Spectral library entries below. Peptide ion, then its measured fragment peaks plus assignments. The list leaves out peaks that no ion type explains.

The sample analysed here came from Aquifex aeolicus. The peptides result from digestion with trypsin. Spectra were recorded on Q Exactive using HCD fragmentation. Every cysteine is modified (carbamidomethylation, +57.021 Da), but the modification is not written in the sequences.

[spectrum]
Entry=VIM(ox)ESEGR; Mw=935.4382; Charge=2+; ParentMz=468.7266
175.119	41 <y(1)>,
185.165	90 <a(2)>,
213.160	21 <b(2)>,
232.141	22 <y(2)>,
577.258	58 <y(5)>,
660.294	90 <y(6)-CH4SO>,
724.298	100 <y(6)>
Chance of being right: 99%

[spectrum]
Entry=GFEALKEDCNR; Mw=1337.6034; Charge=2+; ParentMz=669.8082
175.118	10 <y(1)>,
177.102	57 <a(2)>,
201.085	10 <int(EA)>,
205.097	54 <b(2)>,
242.185	9 <int(LK)>,
334.139	50 <b(3)>,
405.176	37 <b(4)>,
411.184	10 <y(6)^2>,
449.190	27 <y(3)>,
467.723	6 <y(7)^2>,
490.265	11 <a(5)>,
503.245	28 <y(8)^2>,
518.257	9 <b(5)>,
558.758	22 <y(9)-H2O^2>,
564.220	24 <y(4)>,
567.763	19 <y(9)^2>,
641.299	7 <y(10)^2>,
660.806	7 <precursor-H2O^2>,
693.260	70 <y(5)>,
821.357	100 <y(6)>,
890.422	8 <b(8)>,
934.442	56 <y(7)>,
1005.480	35 <y(8)>,
1134.512	14 <y(9)>
Chance of being right: 99%

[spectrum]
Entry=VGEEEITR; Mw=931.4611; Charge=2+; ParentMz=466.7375
157.097	15 <b(2)>,
159.076	2 <int(GE-CO)>,
175.119	8 <y(1)>,
187.072	7 <int(GE)>,
241.082	3 <int(EE-H2O)>,
258.145	2 <a(3)>,
259.092	3 <int(EE)>,
259.140	1 <y(2)-NH3>,
276.167	11 <y(2)>,
286.140	5 <b(3)>,
316.115	3 <int(GEE)>,
389.250	11 <y(3)>,
408.198	2 <y(7)-H2O^2>,
445.158	2 <int(GEEE)>,
500.285	2 <y(4)-H2O>,
518.293	18 <y(4)>,
629.325	4 <y(5)-H2O>,
647.336	29 <y(5)>,
776.378	23 <y(6)>,
815.387	7 <y(7)-H2O>,
833.400	100 <y(7)>
Chance of being right: 99%

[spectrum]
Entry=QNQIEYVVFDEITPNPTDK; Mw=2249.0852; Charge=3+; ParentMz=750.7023
184.108	7 <int(PN-CO)>,
197.129	4 <int(IT-H2O)>,
199.107	4 <int(TP)>,
212.103	13 <int(PN)>,
215.139	18 <int(IT)>,
219.149	5 <int(VF-CO)>,
226.082	5 <b(2)-NH3>,
235.108	6 <int(FD-CO)>,
242.150	3 <int(QI)>,
243.108	9 <b(2)>,
243.134	18 <int(IE)>,
245.076	17 <int(DE)>,
247.144	4 <int(VF)>,
262.140	7 <y(2)>,
263.102	24 <int(FD)>,
314.135	5 <int(PTD)>,
336.171	6 <y(6)^2>,
354.139	15 <b(3)-NH3>,
356.192	4 <int(NQI)>,
358.162	4 <int(DEI)>,
362.170	14 <int(VFD)>,
371.165	10 <b(3)>,
386.696	4 <y(7)^2>,
392.145	20 <int(FDE)>,
442.230	10 <y(4)-H2O>,
460.240	53 <y(4)>,
467.224	11 <b(4)-NH3>,
484.251	8 <b(4)>,
485.237	5 <int(NQIE)>,
491.216	3 <int(VFDE)>,
525.232	9 <int(PNPTD)>,
557.259	4 <y(5)-NH3>,
574.282	9 <y(5)>,
595.284	5 <b(5)-H2O>,
596.268	12 <b(5)-NH3>,
613.294	18 <b(5)>,
653.324	5 <y(6)-H2O>,
654.308	5 <y(6)-NH3>,
671.335	100 <y(6)>,
748.361	4 <a(6)>,
754.368	7 <y(7)-H2O>,
758.347	7 <b(6)-H2O>,
759.332	15 <b(6)-NH3>,
772.383	89 <y(7)>,
776.356	30 <b(6)>,
810.405	3 <y(14)-H2O^2>,
847.432	6 <a(7)>,
857.416	10 <b(7)-H2O>,
858.403	20 <b(7)-NH3>,
875.425	37 <b(7)>,
885.466	31 <y(8)>,
956.486	7 <b(8)-H2O>,
957.471	11 <b(8)-NH3>,
974.492	19 <b(8)>,
996.500	6 <y(9)-H2O>,
1014.510	16 <y(9)>,
1129.535	32 <y(10)>,
1258.587	8 <y(11)-H2O>,
1276.604	23 <y(11)>,
1365.625	4 <b(11)>,
1375.679	5 <y(12)>
Chance of being right: 99%